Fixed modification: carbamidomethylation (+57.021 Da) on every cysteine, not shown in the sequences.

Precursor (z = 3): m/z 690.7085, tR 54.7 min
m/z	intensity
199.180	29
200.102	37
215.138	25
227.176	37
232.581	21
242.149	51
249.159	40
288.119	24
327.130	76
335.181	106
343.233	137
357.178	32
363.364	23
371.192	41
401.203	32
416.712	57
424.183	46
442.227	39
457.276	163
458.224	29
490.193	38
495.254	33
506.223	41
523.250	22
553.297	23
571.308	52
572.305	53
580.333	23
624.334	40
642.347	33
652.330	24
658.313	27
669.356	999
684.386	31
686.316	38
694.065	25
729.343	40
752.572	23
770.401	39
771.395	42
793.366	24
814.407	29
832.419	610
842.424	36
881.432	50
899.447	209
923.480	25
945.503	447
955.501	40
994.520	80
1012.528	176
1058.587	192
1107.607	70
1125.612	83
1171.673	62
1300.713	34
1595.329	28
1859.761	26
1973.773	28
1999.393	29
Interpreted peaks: 199.180 (internal-LL-CO); 200.102 (internal-AQ); 215.138 (internal-TL); 227.176 (internal-LL); 242.149 (b3); 288.119 (internal-ADT); 327.130 (internal-PDN); 335.181 (y6++); 343.233 (y3); 357.178 (b4); 371.192 (internal-QEL); 401.203 (internal-LADT); 416.712 (y7++); 424.183 (internal-PDNP); 442.227 (internal-LAQE); 457.276 (y4); 458.224 (b5); 490.193 (internal-YPDN); 523.250 (internal-PDNPV); 553.297 (b6-H2O); 571.308 (b6); 572.305 (y5); 624.334 (b7-H2O); 642.347 (b7); 652.330 (y6-NH3); 669.356 (y6); 770.401 (b8); 814.407 (y7-H2O); 832.419 (y7); 881.432 (b9-H2O); 899.447 (b9); 945.503 (y8); 994.520 (b10-H2O); 1012.528 (b10); 1058.587 (y9); 1107.607 (b11-H2O); 1125.612 (b11); 1171.673 (y10); 1300.713 (y11)
Interpretation: GLADTLAQELLLYPDNPVK
Confidence: firm
Competing matches: none in contention
Modifications: none; Calculated monoisotopic mass: 2069.1045 Da; Matched intensity: 87%; Bonds covered: 14 of 18; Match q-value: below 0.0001; Protein: 3-dehydrosphinganine reductase (CTHT_0022810, G0S4H2); Taxon: Chaetomium thermophilum

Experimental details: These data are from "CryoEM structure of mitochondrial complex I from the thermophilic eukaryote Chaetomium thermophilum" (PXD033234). The sample was prepared from Thermochaetoides thermophila. Conditions of this sample: material: purified mitochondrial complex I. Peptides were generated by digestion with trypsin. Setup: Orbitrap Fusion Lumos, HCD.